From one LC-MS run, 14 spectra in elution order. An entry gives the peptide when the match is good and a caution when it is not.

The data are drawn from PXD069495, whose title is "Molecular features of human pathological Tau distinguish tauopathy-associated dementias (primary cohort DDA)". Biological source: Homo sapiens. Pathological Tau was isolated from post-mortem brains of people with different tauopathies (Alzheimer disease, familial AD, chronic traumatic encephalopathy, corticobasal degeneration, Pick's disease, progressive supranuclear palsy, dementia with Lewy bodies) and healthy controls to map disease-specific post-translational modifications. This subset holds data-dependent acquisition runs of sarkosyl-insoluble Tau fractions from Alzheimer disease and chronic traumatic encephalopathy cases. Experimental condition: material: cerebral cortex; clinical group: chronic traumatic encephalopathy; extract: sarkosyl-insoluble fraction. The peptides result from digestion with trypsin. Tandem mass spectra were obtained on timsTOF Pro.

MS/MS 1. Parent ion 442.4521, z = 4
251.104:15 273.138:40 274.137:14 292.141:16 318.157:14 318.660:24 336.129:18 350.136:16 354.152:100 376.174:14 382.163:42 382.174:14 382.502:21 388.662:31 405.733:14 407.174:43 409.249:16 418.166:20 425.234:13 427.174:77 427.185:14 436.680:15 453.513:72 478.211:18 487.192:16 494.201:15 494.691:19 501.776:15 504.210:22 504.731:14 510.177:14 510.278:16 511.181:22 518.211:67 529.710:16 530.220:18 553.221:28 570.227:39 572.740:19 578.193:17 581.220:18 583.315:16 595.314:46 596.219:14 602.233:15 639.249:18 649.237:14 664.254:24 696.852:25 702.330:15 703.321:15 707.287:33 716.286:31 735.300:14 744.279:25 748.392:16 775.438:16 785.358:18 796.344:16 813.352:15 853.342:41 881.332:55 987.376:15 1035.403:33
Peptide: unassigned

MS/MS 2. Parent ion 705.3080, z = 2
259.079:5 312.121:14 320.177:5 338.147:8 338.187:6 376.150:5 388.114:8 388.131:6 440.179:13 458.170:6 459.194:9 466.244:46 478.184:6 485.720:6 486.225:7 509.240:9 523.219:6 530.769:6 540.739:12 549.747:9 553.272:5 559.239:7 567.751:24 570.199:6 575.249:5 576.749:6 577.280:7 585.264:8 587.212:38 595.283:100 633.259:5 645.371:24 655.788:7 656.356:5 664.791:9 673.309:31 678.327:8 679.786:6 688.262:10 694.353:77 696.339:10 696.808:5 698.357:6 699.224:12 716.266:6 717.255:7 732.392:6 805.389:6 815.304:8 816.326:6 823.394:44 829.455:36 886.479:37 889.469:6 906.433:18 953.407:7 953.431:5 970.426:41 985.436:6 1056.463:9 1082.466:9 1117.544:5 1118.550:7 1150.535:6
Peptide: [Glu->pyro-Glu]-EEAQM[Oxidation]EVEQYR [favoured, 75%]; else another sequence or form [outside chance, 25%]
Peaks accounted for: y4 at 595.283 | y5 at 694.353 | y3 at 466.244 | y6 at 823.394 | y7 at 970.426 | b5 at 587.212 | prec-CH4SO(2+) at 673.309 | y7-CH4SO at 906.433 | b3 at 312.121 | b4 at 440.179 | y8-H2O(2+) at 540.739 | b6-NH3 at 699.224 | a6 at 688.262 | y8(2+) at 549.747 | y9(2+) at 585.264 | y7-NH3 at 953.407 | y4-H2O at 577.280 | y7(2+) isotope at 486.225 | b6 at 716.266 | b5-CH4SO at 523.219 | y9-NH3(2+) at 576.749 | y2 at 338.187 | y7(2+) at 485.720 | y6-H2O at 805.389 | y9-CH4SO(2+) at 553.272

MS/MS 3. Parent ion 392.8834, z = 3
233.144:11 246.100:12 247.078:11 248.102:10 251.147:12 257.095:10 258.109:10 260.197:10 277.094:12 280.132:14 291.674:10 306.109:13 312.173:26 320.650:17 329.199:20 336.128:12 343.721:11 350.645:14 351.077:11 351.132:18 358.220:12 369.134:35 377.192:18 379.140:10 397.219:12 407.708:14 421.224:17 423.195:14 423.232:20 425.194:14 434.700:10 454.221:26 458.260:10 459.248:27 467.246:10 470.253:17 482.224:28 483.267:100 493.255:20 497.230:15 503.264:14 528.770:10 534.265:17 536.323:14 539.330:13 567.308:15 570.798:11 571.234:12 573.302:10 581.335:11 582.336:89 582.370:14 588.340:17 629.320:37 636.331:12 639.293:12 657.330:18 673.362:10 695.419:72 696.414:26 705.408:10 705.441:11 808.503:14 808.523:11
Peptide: GC[Propionamide]HLLVAT[Dehydrated]PGR [probable, 85%]; else another sequence or form [outside chance, 15%]
Chemical formula: C51H85N17O13S
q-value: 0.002
Peaks accounted for: y5 at 483.267 | y6 at 582.336 | y7 at 695.419 | b3 at 369.134 | y8 at 808.503 | int C[Propionamide]HL at 425.194 | y6(2+) at 291.674

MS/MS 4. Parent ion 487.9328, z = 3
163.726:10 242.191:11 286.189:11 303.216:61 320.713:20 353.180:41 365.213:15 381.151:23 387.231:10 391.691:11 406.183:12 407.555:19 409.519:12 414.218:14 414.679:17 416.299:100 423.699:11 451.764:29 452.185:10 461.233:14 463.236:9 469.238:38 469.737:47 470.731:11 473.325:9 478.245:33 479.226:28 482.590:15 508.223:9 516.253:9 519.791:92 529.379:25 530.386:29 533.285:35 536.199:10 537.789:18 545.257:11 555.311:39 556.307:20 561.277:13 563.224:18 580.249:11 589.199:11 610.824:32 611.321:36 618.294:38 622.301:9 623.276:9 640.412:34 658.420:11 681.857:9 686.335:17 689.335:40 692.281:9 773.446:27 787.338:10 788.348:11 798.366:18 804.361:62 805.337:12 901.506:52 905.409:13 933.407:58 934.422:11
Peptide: [Glu->pyro-Glu]-ELQAHGADELLKR [favoured, 75%]; else another sequence or form [outside chance, 25%]
Peaks accounted for: y3 at 416.299 | y9(2+) at 519.791 | b8 at 804.361 | y2 at 303.216 | b9 at 933.407 | y8 at 901.506 | b3 at 353.180 | b7 at 689.335 | y10(2+) at 555.311 | b6 at 618.294 | y11-NH3(2+) isotope at 611.321 | a5 at 533.285 | y5-H2O at 640.412 | y11-NH3(2+) at 610.824 | y6 at 773.446 | y4 at 529.379 | int HGAD at 381.151 | y5-H2O(2+) at 320.713 | b5 at 561.277 | a9 at 905.409 | y5 at 658.420 | y2-NH3 at 286.189 | y6(2+) at 387.231 | b8-NH3 at 787.338

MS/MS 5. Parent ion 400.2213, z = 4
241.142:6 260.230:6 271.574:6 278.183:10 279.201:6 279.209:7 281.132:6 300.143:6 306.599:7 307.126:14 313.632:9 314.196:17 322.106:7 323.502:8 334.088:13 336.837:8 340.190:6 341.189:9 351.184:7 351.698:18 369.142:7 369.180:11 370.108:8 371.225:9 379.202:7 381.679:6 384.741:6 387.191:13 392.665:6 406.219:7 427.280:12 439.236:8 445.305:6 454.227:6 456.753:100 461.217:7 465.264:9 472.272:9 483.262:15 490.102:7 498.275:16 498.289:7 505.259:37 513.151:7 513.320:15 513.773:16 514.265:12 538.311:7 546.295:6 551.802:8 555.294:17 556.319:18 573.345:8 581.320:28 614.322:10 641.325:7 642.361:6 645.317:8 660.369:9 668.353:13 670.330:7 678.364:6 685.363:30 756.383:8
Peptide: IKETVDQ[Ammonia-loss]VEELRR [favoured, 70%]; else another sequence or form [outside chance, 30%]
Peaks accounted for: y7(2+) at 456.753 | y8-H2O(2+) at 505.259 | y5-NH3 at 685.363 | y5(2+) at 351.698 | y4-NH3 at 556.319 | y2-NH3 at 314.196 | b6-H2O at 668.353 | y3-NH3 at 427.280 | y8(2+) at 514.265 | y10(2+) at 614.322 | b3 at 371.225 | b4 at 472.272 | y4 at 573.345 | y11-NH3(2+) at 670.330

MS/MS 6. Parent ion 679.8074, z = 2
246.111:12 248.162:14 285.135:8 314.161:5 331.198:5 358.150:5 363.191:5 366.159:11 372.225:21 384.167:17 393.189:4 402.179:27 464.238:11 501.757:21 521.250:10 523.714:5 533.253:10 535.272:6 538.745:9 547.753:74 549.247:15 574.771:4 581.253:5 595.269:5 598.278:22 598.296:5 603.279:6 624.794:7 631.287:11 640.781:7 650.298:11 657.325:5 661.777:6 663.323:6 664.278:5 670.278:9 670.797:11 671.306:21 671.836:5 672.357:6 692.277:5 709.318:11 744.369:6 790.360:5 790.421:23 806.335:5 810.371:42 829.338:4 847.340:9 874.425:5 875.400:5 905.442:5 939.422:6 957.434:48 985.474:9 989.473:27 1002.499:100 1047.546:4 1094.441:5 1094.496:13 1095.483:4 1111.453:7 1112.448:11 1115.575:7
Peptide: YTHFTC[Propionamide]ATDTK [secure, 99%]
Chemical formula: C59H87N15O20S
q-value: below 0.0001
Specificity: one end was not made by the enzyme
Peaks accounted for: y9(2+) at 547.753 | y8 at 957.434 | y7 at 810.371 | b3 at 402.179 | y10(2+) at 598.278 | prec-NH3(2+) at 671.306 | b3-H2O at 384.167 | b4 at 549.247 | y2 at 248.162 | y9 at 1094.496 | prec-H2O(2+) at 670.797 | y4 at 464.238 | b5 at 650.298 | y6 at 709.318 | a4 at 521.250 | y9-H2O(2+) at 538.745 | int HF at 285.135 | b9 at 1111.453 | y8-H2O at 939.422 | y5 at 535.272 | b6-H2O at 806.335 | y3 at 363.191

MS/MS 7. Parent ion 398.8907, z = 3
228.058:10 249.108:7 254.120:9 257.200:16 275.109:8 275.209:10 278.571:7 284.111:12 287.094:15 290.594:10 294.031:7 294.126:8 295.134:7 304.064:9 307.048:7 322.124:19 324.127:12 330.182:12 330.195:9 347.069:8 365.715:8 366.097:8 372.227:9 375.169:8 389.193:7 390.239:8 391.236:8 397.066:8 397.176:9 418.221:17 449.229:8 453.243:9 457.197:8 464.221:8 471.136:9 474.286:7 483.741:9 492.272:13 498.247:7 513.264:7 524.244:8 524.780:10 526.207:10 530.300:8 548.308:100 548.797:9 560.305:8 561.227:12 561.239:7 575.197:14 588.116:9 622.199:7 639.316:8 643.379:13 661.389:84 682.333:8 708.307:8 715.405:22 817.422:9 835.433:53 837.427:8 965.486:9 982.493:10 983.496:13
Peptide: VIFC[Propionamide]LSADKK [secure, 99%]
Chemical formula: C54H91N13O15S
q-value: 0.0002
Protein: Destrin (DSTN, P60981)
Specificity: one end was not made by the enzyme
Peaks accounted for: y5 at 548.308 | y6 at 661.389 | y7 at 835.433 | int FC[Propionamide] at 322.124 | y7(2+) at 418.221 | y2-H2O at 257.200 | y6-H2O at 643.379 | y2 at 275.209 | y8 at 982.493 | b9(2+) at 524.780 | y7-H2O at 817.422 | y8-NH3 at 965.486 | y3-H2O at 372.227 | int FC[Propionamide]-CO at 294.126 | int C[Propionamide]LS at 375.169 | y3 at 390.239 | y5-H2O at 530.300

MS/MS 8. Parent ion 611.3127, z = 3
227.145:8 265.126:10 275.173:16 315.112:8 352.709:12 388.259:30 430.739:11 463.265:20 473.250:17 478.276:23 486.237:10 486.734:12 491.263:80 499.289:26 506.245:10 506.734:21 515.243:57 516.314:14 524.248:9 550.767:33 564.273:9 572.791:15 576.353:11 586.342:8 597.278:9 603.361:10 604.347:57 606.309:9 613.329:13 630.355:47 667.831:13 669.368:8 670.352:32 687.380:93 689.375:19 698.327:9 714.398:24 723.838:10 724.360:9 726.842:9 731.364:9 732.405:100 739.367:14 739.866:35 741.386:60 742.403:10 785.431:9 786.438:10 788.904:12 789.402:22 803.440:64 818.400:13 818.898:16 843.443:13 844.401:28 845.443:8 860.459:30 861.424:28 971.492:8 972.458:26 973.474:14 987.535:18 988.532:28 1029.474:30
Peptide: EIVLTQTGQ[Deamidated]C[Propionamide]GNQIGAK [uncertain, 55%]; else EIVLTQ[Deamidated]TGQC[Propionamide]GNQIGAK [outside chance, 25%]; else another sequence or form [outside chance, 20%]
Peaks accounted for for the leading candidate: y7 at 687.380 | y6 at 630.355 | y7-NH3 at 670.352 | y4 at 388.259 | y8 at 861.424 | y8-NH3 at 844.401 | y5-NH3 at 499.289 | y3 at 275.173 | y5 at 516.314 | y16-NH3(2+) at 843.443 | y6-NH3 at 613.329 | b7 at 785.431 | y10(2+) at 524.248 | b9 at 971.492

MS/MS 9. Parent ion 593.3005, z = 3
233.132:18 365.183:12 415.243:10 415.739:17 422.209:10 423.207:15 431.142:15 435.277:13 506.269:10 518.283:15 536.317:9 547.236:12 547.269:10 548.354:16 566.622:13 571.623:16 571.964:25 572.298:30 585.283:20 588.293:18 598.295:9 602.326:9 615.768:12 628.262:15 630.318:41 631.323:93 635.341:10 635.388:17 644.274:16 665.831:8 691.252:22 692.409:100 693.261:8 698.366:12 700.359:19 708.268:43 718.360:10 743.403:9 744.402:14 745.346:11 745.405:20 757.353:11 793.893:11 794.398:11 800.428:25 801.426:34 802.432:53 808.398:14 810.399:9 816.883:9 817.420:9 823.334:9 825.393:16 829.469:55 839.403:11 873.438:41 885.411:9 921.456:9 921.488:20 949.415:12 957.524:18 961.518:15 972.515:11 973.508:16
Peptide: KGEM[Oxidation]MDLQHGSLFLR [uncertain, 60%]; else KGEMM[Oxidation]DLQHGSLFLR [outside chance, 35%]
Protein: L-lactate dehydrogenase A chain (LDHA, P00338)
Peaks accounted for for the leading candidate: y6 at 692.409 | y7 at 829.469 | b6 at 708.268 | prec-CH4SO(3+) isotope at 572.298 | prec-CH4SO(3+) at 571.964 | b6-NH3 at 691.252 | y8 at 957.524 | y5 at 635.388 | y4 at 548.354 | y14(2+) at 825.393 | b6-CH4SO at 644.274 | y3 at 435.277 | b8 at 949.415 | b11(2+) at 615.768 | b7-CH4SO at 757.353 | y7(2+) at 415.243 | b8-CH4SO at 885.411 | y14-NH3(2+) at 816.883

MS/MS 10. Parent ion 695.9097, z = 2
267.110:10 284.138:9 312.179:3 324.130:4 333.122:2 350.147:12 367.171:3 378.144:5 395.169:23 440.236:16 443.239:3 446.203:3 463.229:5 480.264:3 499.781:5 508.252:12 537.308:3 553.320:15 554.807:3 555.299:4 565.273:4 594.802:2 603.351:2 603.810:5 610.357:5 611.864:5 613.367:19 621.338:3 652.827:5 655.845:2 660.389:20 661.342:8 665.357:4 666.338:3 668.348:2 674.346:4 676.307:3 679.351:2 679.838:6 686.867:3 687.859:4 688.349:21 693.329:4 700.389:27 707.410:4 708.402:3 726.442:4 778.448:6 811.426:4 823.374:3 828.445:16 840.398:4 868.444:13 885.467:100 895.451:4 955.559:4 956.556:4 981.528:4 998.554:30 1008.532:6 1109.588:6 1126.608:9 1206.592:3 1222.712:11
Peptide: APPGLTQIPQIQK [favoured, 75%]; else another sequence or form [outside chance, 25%]
Peaks accounted for: y12(2+) at 660.389 | y5 at 613.367 | y11 at 1222.712 | b8 at 778.448 | y11(2+) at 611.864 | y8 isotope at 956.556 | y8 at 955.559 | b7 at 665.357 | y6 at 726.442 | b6 at 537.308 | y11-NH3(2+) at 603.351

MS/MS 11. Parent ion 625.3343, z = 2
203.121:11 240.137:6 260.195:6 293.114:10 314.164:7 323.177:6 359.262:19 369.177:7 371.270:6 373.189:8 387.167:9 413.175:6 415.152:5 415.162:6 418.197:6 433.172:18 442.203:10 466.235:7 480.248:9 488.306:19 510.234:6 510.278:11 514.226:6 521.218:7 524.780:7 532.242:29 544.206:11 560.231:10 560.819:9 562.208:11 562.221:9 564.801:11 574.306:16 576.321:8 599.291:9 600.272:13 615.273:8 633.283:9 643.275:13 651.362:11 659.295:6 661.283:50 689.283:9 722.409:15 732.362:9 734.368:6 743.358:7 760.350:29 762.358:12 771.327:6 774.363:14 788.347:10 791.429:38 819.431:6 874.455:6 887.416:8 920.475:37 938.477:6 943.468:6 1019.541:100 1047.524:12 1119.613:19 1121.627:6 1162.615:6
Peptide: MVVES[Dehydrated]AYEVIK [probable, 90%]
Chemical formula: C57H92N12O17S
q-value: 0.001
Protein: L-lactate dehydrogenase B chain (LDHB, P07195)
Peaks accounted for: y9 at 1019.541 | y7 at 791.429 | y8 at 920.475 | y3 at 359.262 | y4 at 488.306 | int ES[Dehydrated]AY at 433.172 | y6 at 722.409 | b7 at 762.358 | y9(2+) at 510.278 | y5 at 651.362 | a2 at 203.121 | b6 at 599.291 | int VES[Dehydrated]A at 369.177 | y2 at 260.195 | b5-H2O at 510.234

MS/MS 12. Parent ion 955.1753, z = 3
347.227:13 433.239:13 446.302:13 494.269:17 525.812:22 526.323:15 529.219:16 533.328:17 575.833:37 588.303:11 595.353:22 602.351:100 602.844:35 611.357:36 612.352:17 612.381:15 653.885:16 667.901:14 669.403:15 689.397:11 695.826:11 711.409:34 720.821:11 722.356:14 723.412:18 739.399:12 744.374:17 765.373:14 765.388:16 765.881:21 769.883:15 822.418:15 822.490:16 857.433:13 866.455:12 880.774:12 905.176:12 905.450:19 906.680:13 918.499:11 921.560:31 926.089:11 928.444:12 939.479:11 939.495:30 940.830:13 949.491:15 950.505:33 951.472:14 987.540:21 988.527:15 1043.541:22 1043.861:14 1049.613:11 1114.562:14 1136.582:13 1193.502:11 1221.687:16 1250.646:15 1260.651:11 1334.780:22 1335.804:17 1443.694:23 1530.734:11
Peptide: RPLIDQVVQTALSET[Dehydrated]QDPEEVSVTVK [uncertain, 40%]; else RPLIDQVVQTALSETQD[Dehydrated]PEEVSVTVK [outside chance, 20%]; else RPLIDQVVQTALSE[Dehydrated]TQDPEEVSVTVK [outside chance, 20%]; else RPLIDQVVQTALS[Dehydrated]ETQDPEEVSVTVK [outside chance, 5%]
Protein: Clathrin heavy chain 1 (CLTC, Q00610)
Peaks accounted for for the leading candidate: b11-H2O(2+) at 602.351 | b10(2+) at 575.833 | b11(2+) at 611.357 | b11-NH3(2+) at 602.844 | b13(2+) at 711.409 | b8 at 921.560 | b19-NH3(2+) at 1043.541 | b5 at 595.353 | b12 at 1334.780 | y14(2+) isotope at 765.881 | y9 at 987.540 | b6 at 723.412 | y9(2+) at 494.269 | y5 at 533.328 | b11 at 1221.687 | b7 at 822.490 | b23-NH3(2+) at 1250.646 | prec-NH3(3+) at 949.491 | y14(2+) at 765.373 | b12(2+) at 667.901 | y3 at 347.227 | y16(2+) at 857.433 | y4 at 446.302 | b9 at 1049.613

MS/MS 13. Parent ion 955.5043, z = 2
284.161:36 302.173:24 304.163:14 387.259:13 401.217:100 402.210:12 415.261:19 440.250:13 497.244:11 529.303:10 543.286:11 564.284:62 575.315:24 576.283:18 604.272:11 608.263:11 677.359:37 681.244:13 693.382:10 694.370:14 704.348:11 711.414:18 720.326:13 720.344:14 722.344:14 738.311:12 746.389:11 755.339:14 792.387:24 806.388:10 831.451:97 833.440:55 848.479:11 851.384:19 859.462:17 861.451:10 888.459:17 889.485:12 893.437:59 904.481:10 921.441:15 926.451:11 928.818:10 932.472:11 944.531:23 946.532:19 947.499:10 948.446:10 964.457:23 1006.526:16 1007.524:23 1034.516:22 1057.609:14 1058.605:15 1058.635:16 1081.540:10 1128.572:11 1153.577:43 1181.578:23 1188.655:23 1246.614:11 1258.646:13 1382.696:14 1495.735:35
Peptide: STLINS[Formyl]LFLTDLYPER [probable, 85%]; else another sequence or form [outside chance, 15%]
Chemical formula: C87H136N20O28
Protein: Septin-2 (SEPTIN2, Q15019)
Peaks accounted for: y3 at 401.217 | y4 at 564.284 | y7 at 893.437 | y9 at 1153.577 | y5 at 677.359 | b3-H2O at 284.161 | y12 at 1495.735 | b3 at 302.173 | y6 at 792.387 | b4 at 415.261 | y8 at 1006.526 | y2 at 304.163 | a4 at 387.259 | b5 at 529.303 | b8 at 904.481 | y14(2+) at 861.451

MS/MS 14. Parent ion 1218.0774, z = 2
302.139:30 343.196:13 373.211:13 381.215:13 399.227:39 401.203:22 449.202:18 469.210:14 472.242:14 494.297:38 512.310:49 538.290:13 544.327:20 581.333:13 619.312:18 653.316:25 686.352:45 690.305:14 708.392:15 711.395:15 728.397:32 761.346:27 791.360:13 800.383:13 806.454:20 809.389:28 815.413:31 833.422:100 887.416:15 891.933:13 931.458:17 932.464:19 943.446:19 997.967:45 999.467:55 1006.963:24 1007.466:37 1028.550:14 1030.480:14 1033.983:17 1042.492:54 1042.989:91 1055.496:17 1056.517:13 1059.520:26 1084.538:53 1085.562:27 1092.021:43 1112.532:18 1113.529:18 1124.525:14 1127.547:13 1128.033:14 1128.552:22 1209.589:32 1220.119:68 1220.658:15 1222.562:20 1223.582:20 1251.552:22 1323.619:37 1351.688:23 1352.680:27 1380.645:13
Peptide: SPLTIC[Propionamide]FPEYTGPSAFTEAVAY [probable, 90%]
Chemical formula: C113H163N23O35S
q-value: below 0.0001
Protein: Isoform Alpha-2 of Guanine nucleotide-binding protein G(o) subunit alpha (GNAO1, P09471-2)
Specificity: one end was not made by the enzyme
Peaks accounted for: b7 at 833.422 | b5 at 512.310 | b6 at 686.352 | b4 at 399.227 | b5-H2O at 494.297 | b11 at 1323.619 | b7-H2O at 815.413 | b9 at 1059.520 | y6 at 653.316 | int TEAV at 401.203 | b10 at 1222.562 | y11 isotope at 1113.529 | y11 at 1112.532 | int AFTE at 449.202 | y10 at 1055.496 | b4-H2O at 381.215 | b12 at 1380.645 | y7 at 800.383